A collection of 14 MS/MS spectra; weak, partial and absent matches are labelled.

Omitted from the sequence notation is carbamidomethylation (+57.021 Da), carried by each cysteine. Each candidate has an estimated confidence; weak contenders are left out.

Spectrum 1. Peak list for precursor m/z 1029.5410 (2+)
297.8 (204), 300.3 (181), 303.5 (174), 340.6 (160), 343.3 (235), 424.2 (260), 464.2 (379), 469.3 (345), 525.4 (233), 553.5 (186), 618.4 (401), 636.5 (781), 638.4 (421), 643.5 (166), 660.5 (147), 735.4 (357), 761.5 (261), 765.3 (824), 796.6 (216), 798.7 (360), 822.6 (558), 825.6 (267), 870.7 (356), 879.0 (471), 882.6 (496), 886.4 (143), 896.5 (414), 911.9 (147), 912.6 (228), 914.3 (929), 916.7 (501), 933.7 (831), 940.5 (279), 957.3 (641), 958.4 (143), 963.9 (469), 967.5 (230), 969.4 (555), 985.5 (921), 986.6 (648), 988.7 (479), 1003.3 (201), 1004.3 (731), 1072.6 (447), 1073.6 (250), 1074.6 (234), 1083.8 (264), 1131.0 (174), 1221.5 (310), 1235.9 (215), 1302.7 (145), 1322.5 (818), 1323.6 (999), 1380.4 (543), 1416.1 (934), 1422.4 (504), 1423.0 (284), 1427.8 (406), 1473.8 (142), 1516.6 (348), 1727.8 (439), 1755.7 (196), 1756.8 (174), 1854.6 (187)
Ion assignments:
  303.5 y3
  1072.6 y10
  1235.9 y11
  1322.5 y12
  957.3 y18(2+)
  636.5 b7
  735.4 b8
  822.6 b9
  985.5 b10
  1302.7 b13
  967.5 b10-18
  618.4 b7-18 or y11(2+)
  986.6 b10 13C
  1073.6 y10 13C
Best match: GSSGPLHVSYPGYLPEIVGK at M+1
Probability: 90%
Elemental formula: C95H145N23O28
Protein match: GMC oxidoreductase (M408DRAFT_23834, A0A0C3B8J7)
Residues whose order the peaks leave open: G1-S2, S3-H7, P11-Y13, L14-I17, V18-K20

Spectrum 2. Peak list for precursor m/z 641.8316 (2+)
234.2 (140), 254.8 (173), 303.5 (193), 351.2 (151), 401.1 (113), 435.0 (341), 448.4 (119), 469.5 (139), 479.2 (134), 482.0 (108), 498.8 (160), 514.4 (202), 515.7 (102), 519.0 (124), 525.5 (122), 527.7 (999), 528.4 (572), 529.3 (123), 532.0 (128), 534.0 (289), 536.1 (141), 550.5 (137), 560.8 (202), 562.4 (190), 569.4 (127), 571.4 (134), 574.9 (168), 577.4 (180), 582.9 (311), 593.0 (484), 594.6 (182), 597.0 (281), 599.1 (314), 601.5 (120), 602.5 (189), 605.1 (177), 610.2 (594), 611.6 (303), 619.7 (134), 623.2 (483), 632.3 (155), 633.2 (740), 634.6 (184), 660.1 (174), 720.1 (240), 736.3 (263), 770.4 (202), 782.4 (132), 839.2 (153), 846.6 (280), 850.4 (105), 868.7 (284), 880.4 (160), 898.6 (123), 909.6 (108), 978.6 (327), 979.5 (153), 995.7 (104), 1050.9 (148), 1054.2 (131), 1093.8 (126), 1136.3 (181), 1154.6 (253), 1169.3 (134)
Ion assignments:
  234.2 y2
  569.4 y5
  868.7 y8
  435.0 y8(2+)
  527.7 y10(2+)
  514.4 b5
  978.6 b9
  633.2 prec-18(2+)
  979.5 b9 13C
Best match: LDADVISIEASK and a sodium ion in place of a proton (+21.982 Da), position not fixed by the fragments
Probability: 90%
Protein match: 5-methyltetrahydropteroyltriglutamate--homocysteine S-methyltransferase (M408DRAFT_67761, A0A0C3AYI7)

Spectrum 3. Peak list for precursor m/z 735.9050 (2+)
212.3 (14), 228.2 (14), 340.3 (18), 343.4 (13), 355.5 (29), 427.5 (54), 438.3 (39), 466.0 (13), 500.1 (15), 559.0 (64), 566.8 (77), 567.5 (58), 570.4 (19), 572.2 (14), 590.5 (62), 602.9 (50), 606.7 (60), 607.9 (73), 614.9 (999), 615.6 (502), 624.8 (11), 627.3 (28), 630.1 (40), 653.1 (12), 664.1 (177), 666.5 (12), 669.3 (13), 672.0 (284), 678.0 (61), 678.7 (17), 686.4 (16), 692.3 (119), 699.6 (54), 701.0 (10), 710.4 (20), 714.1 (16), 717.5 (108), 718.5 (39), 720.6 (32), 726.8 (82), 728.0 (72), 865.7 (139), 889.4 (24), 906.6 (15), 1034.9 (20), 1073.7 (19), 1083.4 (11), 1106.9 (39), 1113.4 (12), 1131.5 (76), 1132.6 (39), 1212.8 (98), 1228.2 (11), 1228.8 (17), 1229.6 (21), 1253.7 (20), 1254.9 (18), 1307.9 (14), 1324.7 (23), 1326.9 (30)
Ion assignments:
  1131.5 y11
  614.9 y12(2+)
  672.0 y13(2+)
  889.4 b10-17
  726.8 prec-18(2+)
  1132.6 y11 13C
Best match: GANPPGIQ(deam)GLVTFAK
Probability: 75%
Next best: something else, probability 25%

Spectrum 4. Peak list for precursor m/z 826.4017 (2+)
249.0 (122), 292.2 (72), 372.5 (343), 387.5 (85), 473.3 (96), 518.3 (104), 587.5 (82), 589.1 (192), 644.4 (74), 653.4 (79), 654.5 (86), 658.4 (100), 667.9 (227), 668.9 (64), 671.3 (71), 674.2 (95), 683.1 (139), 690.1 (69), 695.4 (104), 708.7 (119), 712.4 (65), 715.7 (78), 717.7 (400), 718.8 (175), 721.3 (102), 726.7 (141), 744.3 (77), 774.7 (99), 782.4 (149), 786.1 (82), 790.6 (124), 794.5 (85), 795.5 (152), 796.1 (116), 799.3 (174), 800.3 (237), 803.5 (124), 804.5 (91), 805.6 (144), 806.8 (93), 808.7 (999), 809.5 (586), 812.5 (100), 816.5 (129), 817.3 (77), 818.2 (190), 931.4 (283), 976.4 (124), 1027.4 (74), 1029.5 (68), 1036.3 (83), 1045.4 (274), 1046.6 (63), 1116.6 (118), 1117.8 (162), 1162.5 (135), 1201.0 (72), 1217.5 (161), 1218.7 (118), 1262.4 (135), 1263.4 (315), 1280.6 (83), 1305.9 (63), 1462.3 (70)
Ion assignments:
  372.5 y3
  473.3 y4
  587.5 y5
  658.4 y6
  931.4 y9
  1045.4 y10
  1116.6 y11
  1217.5 y12
  683.1 y13(2+)
  721.3 b7
  1280.6 b13
  1027.4 y10-18
  518.3 b5-18
  589.1 b6-18
  976.4 b10-18
  1162.5 b12-17
  1262.4 b13-18
  1263.4 b13-17
  818.2 prec-17(2+)
  1218.7 y12 13C
Best match: SLSFTANTN(deam)GANTPQK
Probability: 98%
Elemental formula: C69H110N20O27
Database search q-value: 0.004
Protein match: Glyoxal oxidase (M408DRAFT_28617, A0A0C3ATH2)
Residues whose order the peaks leave open: S1-S3, T8-G10, P14-K16

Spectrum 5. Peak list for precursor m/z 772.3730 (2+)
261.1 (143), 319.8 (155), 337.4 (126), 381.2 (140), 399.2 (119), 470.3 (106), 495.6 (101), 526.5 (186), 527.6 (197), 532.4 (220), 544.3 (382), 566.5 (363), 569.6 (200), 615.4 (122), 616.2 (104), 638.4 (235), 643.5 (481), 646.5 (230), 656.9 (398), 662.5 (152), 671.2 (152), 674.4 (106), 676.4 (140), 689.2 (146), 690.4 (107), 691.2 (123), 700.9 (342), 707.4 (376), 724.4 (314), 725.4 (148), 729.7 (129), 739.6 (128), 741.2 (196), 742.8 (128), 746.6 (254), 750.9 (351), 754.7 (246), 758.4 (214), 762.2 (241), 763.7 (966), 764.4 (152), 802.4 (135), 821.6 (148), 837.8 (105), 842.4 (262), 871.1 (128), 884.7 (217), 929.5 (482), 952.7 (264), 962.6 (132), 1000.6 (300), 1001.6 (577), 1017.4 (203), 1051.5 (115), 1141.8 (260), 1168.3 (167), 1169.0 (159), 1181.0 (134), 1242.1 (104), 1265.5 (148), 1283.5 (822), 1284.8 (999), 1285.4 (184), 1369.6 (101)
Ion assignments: none
Best match: unidentified

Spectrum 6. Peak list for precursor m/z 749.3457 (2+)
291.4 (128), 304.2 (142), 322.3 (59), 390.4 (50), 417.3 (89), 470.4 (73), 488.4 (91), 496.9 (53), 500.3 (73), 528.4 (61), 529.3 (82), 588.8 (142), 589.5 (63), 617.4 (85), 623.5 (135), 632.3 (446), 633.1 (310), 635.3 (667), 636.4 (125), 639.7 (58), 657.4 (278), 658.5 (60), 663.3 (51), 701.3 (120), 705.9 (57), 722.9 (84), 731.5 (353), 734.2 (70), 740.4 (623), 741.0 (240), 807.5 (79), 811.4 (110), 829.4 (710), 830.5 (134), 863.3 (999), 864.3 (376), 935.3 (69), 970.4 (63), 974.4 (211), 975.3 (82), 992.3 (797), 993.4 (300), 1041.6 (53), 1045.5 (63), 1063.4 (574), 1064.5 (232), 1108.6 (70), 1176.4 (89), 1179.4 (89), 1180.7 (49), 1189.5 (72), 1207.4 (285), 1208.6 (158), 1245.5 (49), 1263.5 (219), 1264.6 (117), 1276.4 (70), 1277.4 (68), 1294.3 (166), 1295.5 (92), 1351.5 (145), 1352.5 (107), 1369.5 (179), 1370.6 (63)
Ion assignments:
  390.4 y4
  635.3 y7
  829.4 y9
  992.3 y10
  496.9 y10(2+)
  1063.4 y11
  1176.4 y12
  588.8 y12(2+)
  1263.5 y13
  632.3 y13(2+)
  705.9 y14(2+)
  322.3 b3
  863.3 b8
  1108.6 b11
  1207.4 b12
  1294.3 b13
  1351.5 b14
  811.4 y9-18
  974.4 y10-18
  1045.5 y11-18
  1245.5 y13-18
  623.5 y13-18(2+)
  304.2 b3-18
  417.3 b4-18
  1189.5 b12-18
  1276.4 b13-18
  1179.4 a12
  740.4 prec-18(2+)
  636.4 y7 13C
  830.5 y9 13C
  864.3 b8 13C
  975.3 y10-18 13C
  993.4 y10 13C
  1064.5 y11 13C
  1264.6 y13 13C
  1277.4 b13-18 13C
  1295.5 b13 13C
  1352.5 b14 13C
Best match: SFSLAYGDGSTVSGK with a sodium ion in place of a proton (+21.982 Da) (unlocalised)
Probability: 90%
Protein match: Peptidase A1 domain-containing protein (M408DRAFT_177621, A0A0C2WKB8)

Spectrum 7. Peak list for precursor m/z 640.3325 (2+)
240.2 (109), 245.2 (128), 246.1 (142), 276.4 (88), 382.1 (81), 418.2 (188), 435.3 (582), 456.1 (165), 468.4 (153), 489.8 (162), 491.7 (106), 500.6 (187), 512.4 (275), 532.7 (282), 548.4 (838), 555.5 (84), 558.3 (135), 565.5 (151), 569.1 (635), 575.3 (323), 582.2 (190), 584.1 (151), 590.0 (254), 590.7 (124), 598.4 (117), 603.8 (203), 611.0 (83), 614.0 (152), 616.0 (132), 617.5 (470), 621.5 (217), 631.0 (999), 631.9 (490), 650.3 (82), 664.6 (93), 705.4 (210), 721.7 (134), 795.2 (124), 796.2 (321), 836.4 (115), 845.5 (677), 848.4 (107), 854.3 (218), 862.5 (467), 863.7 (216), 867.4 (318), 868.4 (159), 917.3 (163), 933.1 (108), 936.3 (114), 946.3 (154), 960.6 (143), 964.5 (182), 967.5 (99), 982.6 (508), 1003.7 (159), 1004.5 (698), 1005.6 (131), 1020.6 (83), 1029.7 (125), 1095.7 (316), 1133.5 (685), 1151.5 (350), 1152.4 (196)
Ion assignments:
  276.4 y2
  418.2 y4
  569.1 y5
  796.2 y7
  867.4 y8
  982.6 y9
  491.7 y9(2+)
  1095.7 y10
  548.4 y10(2+)
  598.4 b6
  862.5 b8
  1004.5 b10
  1133.5 b11
  456.1 a5
  631.0 prec-18(2+)
  868.4 y8 13C
  1005.6 b10 13C
Best match: ALLDANIEAAEK plus a sodium ion in place of a proton (+21.982 Da), site not determined
Probability: 90%
Protein match: Phosphoglycerate kinase (M408DRAFT_25707, A0A0C3B3I4)

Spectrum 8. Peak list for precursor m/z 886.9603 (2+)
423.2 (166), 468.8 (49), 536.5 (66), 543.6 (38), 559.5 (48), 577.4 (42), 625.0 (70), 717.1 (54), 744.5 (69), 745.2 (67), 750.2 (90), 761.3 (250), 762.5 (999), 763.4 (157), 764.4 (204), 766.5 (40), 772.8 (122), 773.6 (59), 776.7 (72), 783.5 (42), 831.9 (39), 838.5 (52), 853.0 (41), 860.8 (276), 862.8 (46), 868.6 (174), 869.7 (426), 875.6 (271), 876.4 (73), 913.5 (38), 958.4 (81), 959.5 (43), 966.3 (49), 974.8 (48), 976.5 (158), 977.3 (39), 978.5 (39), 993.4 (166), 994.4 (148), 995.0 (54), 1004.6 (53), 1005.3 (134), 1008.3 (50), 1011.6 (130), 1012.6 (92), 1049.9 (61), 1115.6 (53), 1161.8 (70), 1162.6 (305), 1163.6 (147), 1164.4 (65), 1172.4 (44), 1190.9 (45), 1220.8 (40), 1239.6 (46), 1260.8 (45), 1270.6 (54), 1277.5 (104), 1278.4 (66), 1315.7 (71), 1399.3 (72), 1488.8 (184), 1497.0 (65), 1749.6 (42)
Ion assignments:
  423.2 y3
  536.5 y4
  762.5 y6
  875.6 y7
  1004.6 y8
  1162.6 y10
  1277.5 y11
  772.8 y14(2+)
  1011.6 b10
  993.4 b10-18
  764.4 y14-18(2+) or y14-17(2+)
  763.4 y6 13C
  876.4 y7 13C
  1012.6 b10 13C
  1163.6 y10 13C
  1278.4 y11 13C
Best match: NNGPLDGTEIPQ(deam)LYLK
Probability: 95%
Elemental formula: C79H125N19O27
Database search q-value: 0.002
Protein match: beta-glucosidase (M408DRAFT_18815, A0A0C3BQT7)
Residues whose order the peaks leave open: G3-L5, G7-T8, P11-Q12, Y14-K16

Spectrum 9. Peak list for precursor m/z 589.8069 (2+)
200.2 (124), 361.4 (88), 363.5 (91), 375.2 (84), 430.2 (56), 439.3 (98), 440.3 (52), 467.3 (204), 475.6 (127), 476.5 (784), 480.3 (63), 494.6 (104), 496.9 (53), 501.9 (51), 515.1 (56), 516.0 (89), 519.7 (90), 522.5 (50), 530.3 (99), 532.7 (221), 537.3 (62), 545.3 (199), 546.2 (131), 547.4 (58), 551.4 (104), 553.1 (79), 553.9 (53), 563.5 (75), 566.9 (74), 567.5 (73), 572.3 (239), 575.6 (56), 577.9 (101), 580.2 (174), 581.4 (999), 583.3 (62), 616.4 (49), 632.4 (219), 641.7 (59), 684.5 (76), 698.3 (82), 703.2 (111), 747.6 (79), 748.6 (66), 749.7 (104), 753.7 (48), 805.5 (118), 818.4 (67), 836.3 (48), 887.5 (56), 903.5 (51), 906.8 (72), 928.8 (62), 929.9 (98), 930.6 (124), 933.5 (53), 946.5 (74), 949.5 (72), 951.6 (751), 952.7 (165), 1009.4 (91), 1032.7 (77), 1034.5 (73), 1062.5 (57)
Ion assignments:
  363.5 y3
  476.5 y4
  698.3 y6
  951.6 y9
  703.2 b7
  903.5 b9
  1032.7 b10
  933.5 y9-18
  200.2 a2
  952.7 y9 13C
Best match: NLPGVAELSEK with a sodium ion in place of a proton (+21.982 Da); the site is not settled
Probability: 90%
Protein match: Phosphoglycerate kinase (M408DRAFT_25707, A0A0C3B3I4)

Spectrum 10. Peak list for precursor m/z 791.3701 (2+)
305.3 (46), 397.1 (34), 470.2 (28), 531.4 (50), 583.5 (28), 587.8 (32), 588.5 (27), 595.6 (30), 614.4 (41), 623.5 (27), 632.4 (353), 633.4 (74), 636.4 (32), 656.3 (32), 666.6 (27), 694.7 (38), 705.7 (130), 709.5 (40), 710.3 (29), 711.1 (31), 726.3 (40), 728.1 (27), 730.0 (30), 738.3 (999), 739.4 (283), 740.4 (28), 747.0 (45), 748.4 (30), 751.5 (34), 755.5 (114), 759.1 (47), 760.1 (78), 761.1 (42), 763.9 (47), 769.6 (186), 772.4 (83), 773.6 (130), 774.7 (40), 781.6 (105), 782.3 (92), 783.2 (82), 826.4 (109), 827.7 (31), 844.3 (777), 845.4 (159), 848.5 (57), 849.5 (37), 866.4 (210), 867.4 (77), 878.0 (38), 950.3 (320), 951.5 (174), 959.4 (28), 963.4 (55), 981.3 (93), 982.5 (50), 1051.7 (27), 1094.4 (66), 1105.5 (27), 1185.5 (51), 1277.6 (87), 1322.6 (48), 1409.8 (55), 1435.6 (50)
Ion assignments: none
Best match: no peptide assigned

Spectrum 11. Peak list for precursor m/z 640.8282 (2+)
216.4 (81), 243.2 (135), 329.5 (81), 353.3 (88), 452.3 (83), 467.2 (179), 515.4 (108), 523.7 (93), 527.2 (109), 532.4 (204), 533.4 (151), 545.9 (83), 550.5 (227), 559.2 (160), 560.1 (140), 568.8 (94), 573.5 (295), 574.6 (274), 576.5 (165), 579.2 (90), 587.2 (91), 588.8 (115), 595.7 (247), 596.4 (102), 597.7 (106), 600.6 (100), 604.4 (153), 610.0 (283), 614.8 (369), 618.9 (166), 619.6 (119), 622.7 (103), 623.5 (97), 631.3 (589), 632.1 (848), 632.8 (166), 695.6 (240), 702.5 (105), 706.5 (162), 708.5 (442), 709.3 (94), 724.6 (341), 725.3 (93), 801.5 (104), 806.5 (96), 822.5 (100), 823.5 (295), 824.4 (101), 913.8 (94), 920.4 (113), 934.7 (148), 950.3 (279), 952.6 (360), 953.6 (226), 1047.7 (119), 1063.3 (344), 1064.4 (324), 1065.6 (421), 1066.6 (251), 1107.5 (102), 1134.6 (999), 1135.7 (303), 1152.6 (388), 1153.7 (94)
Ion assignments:
  573.5 y5
  724.6 y6
  823.5 y7
  952.6 y8
  1065.6 y9
  216.4 b2
  329.5 b3
  708.5 b6
  822.5 b7
  950.3 b8
  1134.6 b10
  706.5 y6-18
  806.5 y7-17
  1047.7 y9-18
  632.1 prec-18(2+)
  709.3 b6 13C
  824.4 y7 13C
  953.6 y8 13C
  1066.6 y9 13C
  1135.7 b10 13C
Best match: SQLEVENQLAK with a sodium ion in place of a proton (+21.982 Da) (unlocalised)
Probability: 90%
Protein match: Voltage-dependent ion-selective channel (M408DRAFT_69877, A0A0C2WQD4)

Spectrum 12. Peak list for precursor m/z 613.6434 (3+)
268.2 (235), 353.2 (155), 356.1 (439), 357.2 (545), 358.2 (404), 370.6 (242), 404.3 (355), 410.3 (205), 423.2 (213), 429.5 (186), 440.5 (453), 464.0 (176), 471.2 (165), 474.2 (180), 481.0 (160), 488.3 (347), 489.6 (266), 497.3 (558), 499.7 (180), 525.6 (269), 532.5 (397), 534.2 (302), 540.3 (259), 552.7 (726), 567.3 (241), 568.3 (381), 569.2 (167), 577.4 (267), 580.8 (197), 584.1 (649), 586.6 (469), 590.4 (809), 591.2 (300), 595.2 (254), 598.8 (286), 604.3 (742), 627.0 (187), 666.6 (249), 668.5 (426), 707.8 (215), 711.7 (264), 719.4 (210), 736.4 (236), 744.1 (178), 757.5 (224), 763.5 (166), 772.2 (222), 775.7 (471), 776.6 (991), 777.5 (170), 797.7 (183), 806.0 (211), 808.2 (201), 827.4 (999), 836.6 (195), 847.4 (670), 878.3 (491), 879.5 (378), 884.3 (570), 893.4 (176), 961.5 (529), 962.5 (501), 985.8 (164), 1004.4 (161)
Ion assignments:
  590.4 y5
  719.4 y6
  776.6 y7
  847.4 y8
  961.5 y9
  586.6 y11(2+)
  772.2 y14(2+)
  668.5 b6
  532.5 b10(2+)
  471.2 y4-18
  777.5 y7 13C
Best match: APQYHAPINAGQ(deam)TVGWK
Probability: 90%
Elemental formula: C84H123N23O24
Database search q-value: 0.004
Protein match: lytic cellulose monooxygenase (C4-dehydrogenating) (M408DRAFT_190109, A0A0C3BLP1)
Residues whose order the peaks leave open: A1-Q3, Y4-A6, P7-I8, T13-K17

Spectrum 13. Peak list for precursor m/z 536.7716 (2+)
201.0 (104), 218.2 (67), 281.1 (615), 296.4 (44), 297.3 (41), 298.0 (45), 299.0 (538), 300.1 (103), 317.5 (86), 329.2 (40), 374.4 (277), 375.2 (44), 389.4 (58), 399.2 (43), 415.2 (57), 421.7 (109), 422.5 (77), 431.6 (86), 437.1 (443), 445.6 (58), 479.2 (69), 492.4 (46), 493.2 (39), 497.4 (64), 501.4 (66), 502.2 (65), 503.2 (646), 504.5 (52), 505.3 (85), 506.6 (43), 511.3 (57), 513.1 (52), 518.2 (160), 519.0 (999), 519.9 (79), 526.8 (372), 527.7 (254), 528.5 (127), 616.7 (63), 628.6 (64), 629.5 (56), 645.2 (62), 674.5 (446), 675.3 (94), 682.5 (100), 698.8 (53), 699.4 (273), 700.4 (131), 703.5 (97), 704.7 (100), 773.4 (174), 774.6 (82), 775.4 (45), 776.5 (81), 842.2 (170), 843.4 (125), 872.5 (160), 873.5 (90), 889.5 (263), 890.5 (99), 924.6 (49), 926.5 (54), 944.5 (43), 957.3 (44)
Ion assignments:
  218.2 y2
  374.4 y4
  511.3 y5
  674.5 y6
  773.4 y7
  872.5 y8
  437.1 y8(2+)
  501.4 y9(2+)
  201.0 b2
  399.2 b4
  699.4 b6
  926.5 b9
  375.2 y4 13C
  700.4 b6 13C
  873.5 y8 13C
Best match: AEVVYDVGAK plus a sodium ion in place of a proton (+21.982 Da), site not determined
Probability: 90%
Protein match: Probable alpha/beta-glucosidase agdC (M408DRAFT_328656, A0A0C2XLJ6)

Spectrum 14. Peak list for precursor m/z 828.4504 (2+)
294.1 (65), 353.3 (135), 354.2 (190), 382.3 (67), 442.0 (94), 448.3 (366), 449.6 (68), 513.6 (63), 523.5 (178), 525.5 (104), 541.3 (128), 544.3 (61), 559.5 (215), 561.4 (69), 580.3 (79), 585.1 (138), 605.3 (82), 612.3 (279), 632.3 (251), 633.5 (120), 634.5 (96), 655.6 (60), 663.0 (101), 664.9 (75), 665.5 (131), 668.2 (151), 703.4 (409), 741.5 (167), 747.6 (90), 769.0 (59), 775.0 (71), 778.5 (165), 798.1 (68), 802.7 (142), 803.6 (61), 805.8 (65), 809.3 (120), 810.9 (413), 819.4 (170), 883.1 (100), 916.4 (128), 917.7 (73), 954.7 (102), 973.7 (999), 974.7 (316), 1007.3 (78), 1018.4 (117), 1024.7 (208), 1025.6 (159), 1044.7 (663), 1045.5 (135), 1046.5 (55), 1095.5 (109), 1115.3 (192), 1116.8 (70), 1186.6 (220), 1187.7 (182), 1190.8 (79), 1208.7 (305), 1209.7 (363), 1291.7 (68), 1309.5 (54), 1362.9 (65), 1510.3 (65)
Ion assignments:
  448.3 y4
  561.4 y5
  632.3 y6
  703.4 y7
  802.7 y8
  916.4 y9
  973.7 y10
  1044.7 y11
  1186.6 y13
  541.3 b6
  612.3 b7
  1024.7 b12
  1095.5 b13
  1208.7 b14
  1309.5 b15
  544.3 y5-17
  741.5 y16-18(2+)
  665.5 b8-18
  1190.8 b14-18
  1291.7 b15-18
  1362.9 b16-18
  819.4 prec-18(2+)
  803.6 y8 13C
  974.7 y10 13C
  1025.6 b12 13C
  1187.7 y13 13C
Best match: VGEAIAAAGNVAAITAQ(deam)K
Probability: 98%
Elemental formula: C71H122N20O25
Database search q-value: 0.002
Protein match: tyrosinase (M408DRAFT_311628, A0A0C3ARA1)
Residues whose order the peaks leave open: V1-I5, A16-K18

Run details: The sample was sourced from Serendipita vermifera MAFF 305830. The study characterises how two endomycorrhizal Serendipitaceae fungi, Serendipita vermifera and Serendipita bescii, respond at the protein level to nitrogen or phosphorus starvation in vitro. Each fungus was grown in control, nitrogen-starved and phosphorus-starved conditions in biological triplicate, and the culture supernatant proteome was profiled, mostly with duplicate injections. Fungal material lysed in SDS buffer, proteins TCA-precipitated, denatured, reduced and trypsin-digested; peptides analysed by two-dimensional LC-MS/MS on an LTQ Orbitrap. The peptides result from digestion with trypsin. Expect fragment mass errors of up to 0.5 m/z.